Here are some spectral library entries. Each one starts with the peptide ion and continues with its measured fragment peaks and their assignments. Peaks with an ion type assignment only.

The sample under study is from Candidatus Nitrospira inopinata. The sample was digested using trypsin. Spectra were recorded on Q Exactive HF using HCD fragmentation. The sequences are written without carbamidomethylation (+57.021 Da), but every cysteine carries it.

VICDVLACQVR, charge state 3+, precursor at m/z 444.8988
```text
101.072, 7 [immonium Q]
133.043, 22 [immonium C(cam)]
158.093, 6 [y1-NH3]
175.119, 26 [y1]
185.165, 28 [a2]
213.160, 18 [b2]
232.076, 6 [internal AC]
274.122, 5 [internal IC]
274.188, 14 [y2]
276.065, 41 [internal CD]
281.642, 10 [y4^2]
289.097, 8 [internal CQ]
360.134, 4 [internal ACQ]
373.191, 8 [b3]
375.134, 35 [internal CDV]
385.220, 9 [y3-NH3]
389.149, 12 [internal ICD]
402.247, 31 [y3]
460.224, 7 [a4]
488.218, 40 [b4]
545.250, 8 [y4-NH3]
559.293, 11 [a5]
562.278, 69 [y4]
587.287, 22 [b5]
633.315, 100 [y5]
746.399, 18 [y6]
845.469, 5 [y7]
```
Estimated probability: 0.99